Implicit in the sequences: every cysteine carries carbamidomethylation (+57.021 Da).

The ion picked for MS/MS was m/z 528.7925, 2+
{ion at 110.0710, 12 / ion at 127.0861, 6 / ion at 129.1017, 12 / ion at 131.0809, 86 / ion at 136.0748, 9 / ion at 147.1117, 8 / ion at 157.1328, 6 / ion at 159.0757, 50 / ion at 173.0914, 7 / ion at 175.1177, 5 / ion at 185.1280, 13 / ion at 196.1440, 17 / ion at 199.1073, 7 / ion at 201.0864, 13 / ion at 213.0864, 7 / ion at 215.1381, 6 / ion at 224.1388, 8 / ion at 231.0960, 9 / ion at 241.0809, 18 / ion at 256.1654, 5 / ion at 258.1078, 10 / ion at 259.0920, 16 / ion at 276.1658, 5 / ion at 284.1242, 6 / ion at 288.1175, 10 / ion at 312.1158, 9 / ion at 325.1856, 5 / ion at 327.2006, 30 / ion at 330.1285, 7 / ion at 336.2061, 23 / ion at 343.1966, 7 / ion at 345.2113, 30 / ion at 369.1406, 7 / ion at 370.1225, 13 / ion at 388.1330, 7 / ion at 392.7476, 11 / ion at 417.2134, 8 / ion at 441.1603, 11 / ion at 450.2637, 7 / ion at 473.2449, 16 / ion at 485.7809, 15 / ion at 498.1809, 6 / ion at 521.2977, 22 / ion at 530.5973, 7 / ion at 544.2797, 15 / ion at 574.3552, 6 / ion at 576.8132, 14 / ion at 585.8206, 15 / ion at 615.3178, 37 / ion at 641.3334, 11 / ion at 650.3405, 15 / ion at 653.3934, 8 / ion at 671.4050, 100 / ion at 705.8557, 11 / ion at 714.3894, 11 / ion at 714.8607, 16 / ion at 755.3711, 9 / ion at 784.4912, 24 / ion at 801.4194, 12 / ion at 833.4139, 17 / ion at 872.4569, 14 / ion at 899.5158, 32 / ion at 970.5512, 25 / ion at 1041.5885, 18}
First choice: LAASVAAPGSGR
Est. probability: 90%
Modified residues: none
Formula: C44H77N15O15
Mass error: -1.8 ppm
Intensity explained: 15%
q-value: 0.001
Protein: Plexin-B2 (PLXNB2, O15031)
Location: 280-291
Specificity: one end was not made by the enzyme
Order not shown by the fragments: L1-A2, P8-G11
Labelled peaks: 615.3178 [y7] | 473.2449 [y5] | 544.2797 [y6] | 872.4569 [y10] | 185.1280 [b2] | 801.4194 [y9] | 714.3894 [y8] | 343.1966 [b4] | 157.1328 [a2] | 325.1856 [b4-H2O] | 175.1177 [y1] | 256.1654 [b3]

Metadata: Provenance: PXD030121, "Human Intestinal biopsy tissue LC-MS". This sample is of Homo sapiens origin. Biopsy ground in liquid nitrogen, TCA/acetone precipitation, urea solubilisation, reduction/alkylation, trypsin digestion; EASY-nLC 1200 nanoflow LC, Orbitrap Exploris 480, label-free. Sample conditions: material: colon biopsy tissue; clinical group: severe ulcerative colitis; treatment: none (no infliximab history). Digest: trypsin. How were the spectra acquired? On Orbitrap Exploris 480, using HCD.